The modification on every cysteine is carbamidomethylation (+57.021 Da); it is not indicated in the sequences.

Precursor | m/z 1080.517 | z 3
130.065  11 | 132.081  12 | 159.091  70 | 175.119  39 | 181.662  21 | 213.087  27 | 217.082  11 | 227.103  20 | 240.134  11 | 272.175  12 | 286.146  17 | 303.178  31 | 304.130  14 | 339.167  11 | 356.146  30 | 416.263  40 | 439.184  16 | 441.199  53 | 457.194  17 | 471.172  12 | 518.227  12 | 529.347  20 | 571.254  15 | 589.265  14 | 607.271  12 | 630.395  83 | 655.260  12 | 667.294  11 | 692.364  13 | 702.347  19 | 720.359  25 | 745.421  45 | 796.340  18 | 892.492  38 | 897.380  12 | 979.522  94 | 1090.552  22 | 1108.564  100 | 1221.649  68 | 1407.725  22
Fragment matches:
y1 +R 175.12
y2 +Q 303.18
y3 +L 416.26
y4 +L 529.35
y5 +T 630.40
y6 +D 745.42
y7 +F 892.49
y8 +S 979.52
y9 +E 1108.56
y10 +L 1221.65
y11 +W 1407.73
b6 607.27
b7 +L 720.36
y9-H2O 1090.55
b4-H2O 339.17
b6-H2O 589.27
b7-H2O 702.35
a7 692.36
internal-PD 213.09
internal-SE 217.08
internal-PE 227.10
internal-PEE 356.15
internal-PDID 441.20
internal-PEET 457.19
internal-DPEE 471.17
internal-PDIDPE 667.29
W immonium 159.09
Match: EGVASYLPDIDPEETSEWLESFDTLLQR
Certainty: strong
Modifications: none
Calculated monoisotopic mass: 3238.5194 Da
Explained intensity: 84%
Cleavages seen: 13 of 27
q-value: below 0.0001
Protein's organism: Mycobacterium tuberculosis
Measured neutral mass: 3238.529 Da
Residues whose order the peaks leave open: E1-Y6, P8-E17

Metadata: The sample was obtained from Mycobacterium tuberculosis H37Rv. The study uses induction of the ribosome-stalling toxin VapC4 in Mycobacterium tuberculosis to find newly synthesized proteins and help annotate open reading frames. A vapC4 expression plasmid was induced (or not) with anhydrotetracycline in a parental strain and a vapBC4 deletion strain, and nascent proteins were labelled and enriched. Digestion enzyme: trypsin. Source instrument: Orbitrap Eclipse.